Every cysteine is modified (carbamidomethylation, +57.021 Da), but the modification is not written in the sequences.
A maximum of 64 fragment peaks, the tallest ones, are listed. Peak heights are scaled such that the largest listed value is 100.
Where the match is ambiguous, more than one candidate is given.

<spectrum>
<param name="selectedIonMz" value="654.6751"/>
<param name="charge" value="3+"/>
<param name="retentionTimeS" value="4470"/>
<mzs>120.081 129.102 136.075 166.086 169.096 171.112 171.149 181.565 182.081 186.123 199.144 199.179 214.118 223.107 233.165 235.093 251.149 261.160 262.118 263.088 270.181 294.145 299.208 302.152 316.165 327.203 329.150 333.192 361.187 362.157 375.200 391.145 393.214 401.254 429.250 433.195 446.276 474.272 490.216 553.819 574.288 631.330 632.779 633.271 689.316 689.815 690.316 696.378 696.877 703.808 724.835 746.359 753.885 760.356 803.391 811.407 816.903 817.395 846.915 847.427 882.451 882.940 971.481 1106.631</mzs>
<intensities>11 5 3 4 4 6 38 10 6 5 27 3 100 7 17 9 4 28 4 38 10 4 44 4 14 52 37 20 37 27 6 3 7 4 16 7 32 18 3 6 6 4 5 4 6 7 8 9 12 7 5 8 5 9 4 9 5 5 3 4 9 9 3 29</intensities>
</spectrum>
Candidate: VVAAN(deam)DGPMPQTREHLLL (confidence 90%)
Modified residues: deamidation on N5 | Elemental formula: C85H140N24O27S | Mass error: -0.3 ppm | Explained intensity: 17% | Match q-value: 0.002
Fragment matches: 171.149 a_2 | 199.144 b_2 | 270.181 b_3 | 553.819 y_9(2+) | 696.378 y_12(2+) | 696.877 y_12(2+) isotope | 753.885 y_13(2+) | 811.407 y_14(2+) | 846.915 y_15(2+) | 1106.631 y_9

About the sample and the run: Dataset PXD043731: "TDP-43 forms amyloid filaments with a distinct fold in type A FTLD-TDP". Sample organism: Homo sapiens. Enzyme used for proteolysis: chymotrypsin. For these measurements the instrument was Orbitrap Eclipse and fragmentation was done by HCD.